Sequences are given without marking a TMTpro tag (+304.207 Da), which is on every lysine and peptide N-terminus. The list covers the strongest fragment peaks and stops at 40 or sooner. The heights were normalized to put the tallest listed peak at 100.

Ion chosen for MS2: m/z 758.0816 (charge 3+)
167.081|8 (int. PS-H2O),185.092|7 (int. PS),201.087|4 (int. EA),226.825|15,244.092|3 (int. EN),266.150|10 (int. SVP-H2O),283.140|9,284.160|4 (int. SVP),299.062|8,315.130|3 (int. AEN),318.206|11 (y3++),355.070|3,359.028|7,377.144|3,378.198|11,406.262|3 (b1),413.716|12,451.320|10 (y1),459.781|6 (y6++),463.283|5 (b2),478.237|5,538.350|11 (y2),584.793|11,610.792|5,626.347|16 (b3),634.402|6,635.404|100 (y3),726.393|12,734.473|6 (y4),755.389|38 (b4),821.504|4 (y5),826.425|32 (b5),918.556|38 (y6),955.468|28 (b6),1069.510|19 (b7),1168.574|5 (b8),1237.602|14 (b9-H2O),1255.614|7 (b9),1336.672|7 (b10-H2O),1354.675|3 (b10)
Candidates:
- TGYEAENVSVPSVPSK (prob. 99%)
Monoisotopic mass: 2271.2244 Da
Matched intensity: 79%
Bond coverage: 15 of 15
Protein: Uncharacterized protein (Bd1743, Q6MM95)
Residues: 496-511
Taxon: Bdellovibrio bacteriovorus
Measured neutral mass: 2271.223 Da

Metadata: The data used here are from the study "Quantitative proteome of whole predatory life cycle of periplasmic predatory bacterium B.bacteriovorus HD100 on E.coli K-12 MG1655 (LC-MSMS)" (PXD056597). Organism of origin: Bdellovibrio bacteriovorus HD100. Cell pellets boiled in SDS/DTT, SP3 cleanup, trypsin digestion, TMTpro 18-plex labelling with pooled reference, high-pH reversed-phase prefractionation into 9 pools, nano-LC C18 DDA on Orbitrap with HCD. Sample details: strain: HD100 and K-12 MG1655; material: cell pellet; genotype: wild type; medium: Ca/HEPES buffer. Proteolysis: trypsin. Data were collected on Orbitrap Fusion Lumos.